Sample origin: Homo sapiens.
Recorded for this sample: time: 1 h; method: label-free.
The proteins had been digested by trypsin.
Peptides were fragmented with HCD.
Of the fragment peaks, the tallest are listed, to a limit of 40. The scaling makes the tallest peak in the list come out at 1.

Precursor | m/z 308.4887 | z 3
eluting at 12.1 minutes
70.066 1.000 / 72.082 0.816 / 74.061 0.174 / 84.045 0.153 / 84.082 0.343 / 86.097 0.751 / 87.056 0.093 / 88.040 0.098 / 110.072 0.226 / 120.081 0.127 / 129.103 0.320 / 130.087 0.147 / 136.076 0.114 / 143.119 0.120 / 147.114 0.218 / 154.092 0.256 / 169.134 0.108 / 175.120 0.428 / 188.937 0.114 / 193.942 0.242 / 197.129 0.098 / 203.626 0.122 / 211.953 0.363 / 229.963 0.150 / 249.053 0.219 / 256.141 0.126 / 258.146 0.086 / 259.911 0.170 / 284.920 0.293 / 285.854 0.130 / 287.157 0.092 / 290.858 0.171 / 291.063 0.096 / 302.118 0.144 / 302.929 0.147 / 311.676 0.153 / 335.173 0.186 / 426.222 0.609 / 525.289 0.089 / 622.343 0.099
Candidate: M[Oxidation]GPPVGGHR
Confidence: almost certain, 99%
Modified residues: oxidation on M1; Elemental formula: C38H62N14O11S; Theoretical neutral mass: 922.4443 Da; Matched intensity: 41%; Cleavages seen: 4 of 8; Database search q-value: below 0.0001; Observed mass: 922.444 Da
Fragment annotation:
70.066: P immonium
72.082: V immonium
426.222: y4
175.120: y1
110.072: H immonium
335.173: b4-CH4SO
311.676: y6²⁺
302.118: b3
622.343: y6
287.157: p-CH4SO³⁺
525.289: y5